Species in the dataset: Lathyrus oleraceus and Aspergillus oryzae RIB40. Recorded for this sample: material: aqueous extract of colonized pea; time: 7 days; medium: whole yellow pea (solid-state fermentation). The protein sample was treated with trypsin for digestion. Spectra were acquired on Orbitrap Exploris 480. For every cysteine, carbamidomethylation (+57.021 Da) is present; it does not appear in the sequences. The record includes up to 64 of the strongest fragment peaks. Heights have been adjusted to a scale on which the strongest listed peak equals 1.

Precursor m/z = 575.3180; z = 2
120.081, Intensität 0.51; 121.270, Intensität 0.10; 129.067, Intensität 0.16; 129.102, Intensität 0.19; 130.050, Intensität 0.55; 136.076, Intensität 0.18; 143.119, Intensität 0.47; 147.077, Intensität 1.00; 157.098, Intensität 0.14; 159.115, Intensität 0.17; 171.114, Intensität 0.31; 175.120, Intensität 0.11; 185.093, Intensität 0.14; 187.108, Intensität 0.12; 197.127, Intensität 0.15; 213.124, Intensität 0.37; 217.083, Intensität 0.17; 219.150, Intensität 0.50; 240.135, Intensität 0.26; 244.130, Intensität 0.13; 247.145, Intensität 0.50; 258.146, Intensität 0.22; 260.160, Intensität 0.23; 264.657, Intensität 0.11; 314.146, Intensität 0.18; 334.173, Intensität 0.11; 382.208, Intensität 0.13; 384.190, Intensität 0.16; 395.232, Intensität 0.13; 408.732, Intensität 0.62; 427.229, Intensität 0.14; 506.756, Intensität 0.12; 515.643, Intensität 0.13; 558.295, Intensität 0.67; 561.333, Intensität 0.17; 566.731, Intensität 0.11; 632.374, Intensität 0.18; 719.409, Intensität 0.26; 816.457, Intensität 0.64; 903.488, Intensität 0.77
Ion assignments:
120.08,imm F
175.12,y1
219.15,a2
247.15,b2
334.17,b3
408.73,y8^2+
561.33,y5
632.37,y6
719.41,y7
816.46,y8
903.49,y9
Best match: VFSPSATTALR
Estimated confidence: 99%
Not ruled out: none in contention
Modified residues: none
Elemental formula: C51H84N14O16
Calculated monoisotopic mass: 1148.6190 Da
Mass error: +2.2 ppm
Intensity explained: 39%
Bonds covered: 6 of 10
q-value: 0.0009
Species: Aspergillus oryzae
Cleavage: one end was not made by the enzyme